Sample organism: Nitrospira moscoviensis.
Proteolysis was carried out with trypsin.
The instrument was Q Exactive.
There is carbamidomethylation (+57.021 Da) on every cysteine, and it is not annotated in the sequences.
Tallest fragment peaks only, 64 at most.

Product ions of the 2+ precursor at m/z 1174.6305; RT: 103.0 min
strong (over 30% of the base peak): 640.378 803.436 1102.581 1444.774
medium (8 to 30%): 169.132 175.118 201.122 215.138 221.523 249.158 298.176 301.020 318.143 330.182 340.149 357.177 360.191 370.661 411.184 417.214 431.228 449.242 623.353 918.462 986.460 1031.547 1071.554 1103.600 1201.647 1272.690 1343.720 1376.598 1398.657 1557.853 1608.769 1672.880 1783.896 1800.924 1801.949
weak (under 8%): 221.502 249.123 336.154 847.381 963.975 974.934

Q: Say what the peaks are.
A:
175.118: y1 +R
640.378: y6
803.436: y7 +Y
918.462: y8 +D
1031.547: y9 +L
1102.581: y10 +A
1201.647: y11 +V
1272.690: y12 +A
1343.720: y13 +A
1444.774: y14 +T
1557.853: y15 +L
1672.880: y16 +D
1800.924: y17 +Q
201.122: b2 +IS
449.242: b4 +FT
623.353: y6-NH3
1783.896: y17-NH3
330.182: b3-H2O
431.228: b4-H2O
215.138: internal LT
249.123: internal FT
298.176: internal PSL
318.143: internal SFT-H2O
336.154: internal SFT
357.177: internal QDL

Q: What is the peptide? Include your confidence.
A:
1. ISFTVQDLTAAVALDYPPSLAR (90%)